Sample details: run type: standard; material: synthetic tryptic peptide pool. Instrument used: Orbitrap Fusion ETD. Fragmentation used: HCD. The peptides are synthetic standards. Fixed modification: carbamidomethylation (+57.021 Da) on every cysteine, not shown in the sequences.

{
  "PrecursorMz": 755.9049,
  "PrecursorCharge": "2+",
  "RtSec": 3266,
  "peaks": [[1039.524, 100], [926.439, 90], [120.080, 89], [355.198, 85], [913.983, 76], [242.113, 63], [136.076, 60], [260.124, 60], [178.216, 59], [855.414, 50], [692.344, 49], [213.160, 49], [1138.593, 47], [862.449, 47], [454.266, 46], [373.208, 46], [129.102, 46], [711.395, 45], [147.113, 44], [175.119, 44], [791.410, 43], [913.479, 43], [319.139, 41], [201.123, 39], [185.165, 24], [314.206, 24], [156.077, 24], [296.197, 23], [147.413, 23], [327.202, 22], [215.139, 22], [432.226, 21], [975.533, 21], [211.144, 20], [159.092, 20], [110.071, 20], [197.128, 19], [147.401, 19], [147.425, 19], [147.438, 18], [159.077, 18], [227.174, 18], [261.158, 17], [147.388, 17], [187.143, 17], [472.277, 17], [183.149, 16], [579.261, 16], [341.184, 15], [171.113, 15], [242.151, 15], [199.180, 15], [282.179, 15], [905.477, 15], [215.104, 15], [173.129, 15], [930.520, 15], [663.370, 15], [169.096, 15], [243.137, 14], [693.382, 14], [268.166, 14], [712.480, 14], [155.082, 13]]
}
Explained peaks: immonium H = 110.071, immonium Y = 136.076, y1 = 156.077, b2 = 159.077, internal LV-CO = 185.165, internal TL-CO = 187.143, internal TL-H2O = 197.128, internal LV = 213.160, internal TL = 215.139, b3-H2O = 242.113, b3 = 260.124, internal TLV-H2O = 296.197, internal TLV = 314.206, y2 = 319.139, b4-H2O = 355.198, b4 = 373.208, y3 = 432.226, b5-H2O = 454.266, b5 = 472.277, y4 = 579.261, y5 = 692.344, y6-CH4SO = 791.410, y6 = 855.414, y7-CH4SO = 862.449, y7 = 926.439, y8-CH4SO = 975.533, y8 = 1039.524, y9 = 1138.593
Best hit: SATLVLAYLM(+15.99)LYH (0.99)
PTMs: oxidation on M10
Formula: C71H111N15O19S
Calculated mass: 1509.7901 Da
Precursor mass error: +3.4 ppm
Cleavages seen: 11 of 12
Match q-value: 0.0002
Measured neutral mass: 1509.795 Da
Specificity: one end was not made by the enzyme